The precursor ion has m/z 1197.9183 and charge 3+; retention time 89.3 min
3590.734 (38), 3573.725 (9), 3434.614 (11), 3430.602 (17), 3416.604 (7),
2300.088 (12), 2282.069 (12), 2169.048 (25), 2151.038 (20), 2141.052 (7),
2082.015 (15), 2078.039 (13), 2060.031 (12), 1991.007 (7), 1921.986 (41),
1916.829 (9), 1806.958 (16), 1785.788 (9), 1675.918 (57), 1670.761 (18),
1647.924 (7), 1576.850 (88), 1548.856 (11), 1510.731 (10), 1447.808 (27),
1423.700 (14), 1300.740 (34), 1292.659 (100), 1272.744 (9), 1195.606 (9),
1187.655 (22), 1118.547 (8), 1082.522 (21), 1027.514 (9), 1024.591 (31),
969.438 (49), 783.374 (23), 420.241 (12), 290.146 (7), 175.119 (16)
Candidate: [TMTpro]-DGK[TMTpro]DYIFEVMDC[Carbamidomethyl]SMPLIGEHQVEDR
Confidence: 99%
Mass error: -0.3 ppm | Share of listed intensity explained: 85% | Bond coverage: 18 of 24 | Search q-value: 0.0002 | Organism: Rattus norvegicus | Neutral mass: 3590.733 Da
Peak identities:
  175.119 y1+
  290.146 y2+
  420.241 b1+
  783.374 y6+
  969.438 y8+
  1024.591 b4+
  1082.522 y9+
  1187.655 b5+
  1195.606 y10+
  1272.744 a6+
  1292.659 y11+
  1300.740 b6+
  1423.700 y12+
  1447.808 b7+
  1510.731 y13+
  1548.856 a8+
  1576.850 b8+
  1647.924 a9+
  1670.761 y14+
  1675.918 b9+
  1785.788 y15+
  1806.958 b10+
  1916.829 y16+
  1921.986 b11+
  2082.015 b12+
  2141.052 a13+
  2151.038 b13-H2O+
  2169.048 b13+
  2282.069 b14-H2O+
  2300.088 b14+

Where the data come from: Sample: Rattus norvegicus. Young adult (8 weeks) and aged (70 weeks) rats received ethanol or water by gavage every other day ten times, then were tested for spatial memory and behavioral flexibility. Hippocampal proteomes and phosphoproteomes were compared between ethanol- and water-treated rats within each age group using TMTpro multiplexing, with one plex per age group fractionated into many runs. Recorded for this sample: material: hippocampus; time: aged (70 weeks old at start); tmt mix: ethanol gavage and water gavage rats; fraction: 22. The enzyme used for digestion was trypsin. The mass spectrometer used for acquisition was Q Exactive HF.